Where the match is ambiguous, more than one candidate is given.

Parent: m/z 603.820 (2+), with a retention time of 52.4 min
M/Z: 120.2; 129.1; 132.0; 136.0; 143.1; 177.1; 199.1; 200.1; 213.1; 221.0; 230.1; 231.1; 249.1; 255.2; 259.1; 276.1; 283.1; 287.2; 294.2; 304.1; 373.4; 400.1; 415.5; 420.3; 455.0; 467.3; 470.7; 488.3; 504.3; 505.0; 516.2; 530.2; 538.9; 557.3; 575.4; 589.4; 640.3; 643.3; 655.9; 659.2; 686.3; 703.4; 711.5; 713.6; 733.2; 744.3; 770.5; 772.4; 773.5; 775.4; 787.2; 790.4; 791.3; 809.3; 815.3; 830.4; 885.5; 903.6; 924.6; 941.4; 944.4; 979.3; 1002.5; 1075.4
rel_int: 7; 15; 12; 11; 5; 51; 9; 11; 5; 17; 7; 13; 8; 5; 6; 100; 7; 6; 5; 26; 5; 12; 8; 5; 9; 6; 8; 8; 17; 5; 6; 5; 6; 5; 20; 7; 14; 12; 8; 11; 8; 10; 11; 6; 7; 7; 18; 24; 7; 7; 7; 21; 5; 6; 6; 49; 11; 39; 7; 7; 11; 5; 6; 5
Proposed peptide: (cam)-FVLSQAKDEL
Estimated probability: 75%
Runners-up: anything else, probability 25%
Observed mass: 1205.625 Da
Fragment matches: 120.2 -> imm(F), 132.0 -> y(1), 177.1 -> a(1), 276.1 -> a(2), 304.1 -> b(2), 504.3 -> y(4) or b(4), 557.3 -> y(5)-H2O, 575.4 -> y(5), 686.3 -> y(6)-NH3 or b(6)-NH3, 703.4 -> y(6) or b(6), 772.4 -> y(7)-H2O, 790.4 -> y(7), 791.3 -> y(7) iso1, 885.5 -> y(8)-H2O, 903.6 -> y(8), 1002.5 -> y(9)

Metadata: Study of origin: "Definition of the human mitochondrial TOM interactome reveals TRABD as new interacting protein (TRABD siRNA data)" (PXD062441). In terms of species, the sample is from Homo sapiens. SILAC-labelled HEK293 Flp-In T-REx cells, siRNA knockdown for 72 h, equal lysate amounts mixed, urea lysis, reduction/alkylation, tryptic in-solution digestion; Vanquish Neo UHPLC coupled to Orbitrap Ascend Tribrid. The sample: strain: HEK293 Flp-In T-REx; material: whole cell lysate; medium: SILAC DMEM high glucose with 10% dialyzed FBS; time: 72 h after siRNA transfection; silac mix: TRABD siRNA versus non-targeting siRNA. Proteolytic enzyme: trypsin. Fragmentation: HCD; instrument: Orbitrap Ascend. The fragment scans are low resolution (about ±0.5 m/z).